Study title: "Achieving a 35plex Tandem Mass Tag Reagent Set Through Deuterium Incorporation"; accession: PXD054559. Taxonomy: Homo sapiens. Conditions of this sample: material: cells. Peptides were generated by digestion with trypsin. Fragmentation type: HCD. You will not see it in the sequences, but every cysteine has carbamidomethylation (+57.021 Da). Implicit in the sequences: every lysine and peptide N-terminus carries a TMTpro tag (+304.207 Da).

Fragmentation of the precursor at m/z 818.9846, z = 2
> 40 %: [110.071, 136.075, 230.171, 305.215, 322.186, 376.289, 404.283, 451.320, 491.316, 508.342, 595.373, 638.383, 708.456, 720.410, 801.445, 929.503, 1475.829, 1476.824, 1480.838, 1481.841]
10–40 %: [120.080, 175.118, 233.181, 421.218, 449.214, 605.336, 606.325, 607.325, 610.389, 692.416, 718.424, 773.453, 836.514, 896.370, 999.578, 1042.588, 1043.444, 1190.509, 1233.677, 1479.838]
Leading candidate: VSFYQLSGK (confidence 99%)
Modified residues: only the fixed ones
Formula: C64[13C]14H123N13[15N]4O20
Monoisotopic mass: 1635.9481 Da
Mass error: +4.0 ppm
Share of listed intensity explained: 57%
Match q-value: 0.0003
Protein: Intraflagellar transport protein 122 homolog (IFT122, Q9HBG6)
Organism: Homo sapiens
Order not fixed by the main ion series: none
Fragment matches:
- Imm-F, 120.080
- Imm-Y, 136.075
- cleaved tag, 305.215
- a1, 376.289
- b1, 404.283
- y1, 451.320
- b2, 491.316
- y2, 508.342
- y3, 595.373
- a3, 610.389
- b3, 638.383
- y4, 708.456
- a4, 773.453
- b4, 801.445
- y5, 836.514
- b5, 929.503
- y6, 999.578
- b6, 1042.588
- y8, 1233.677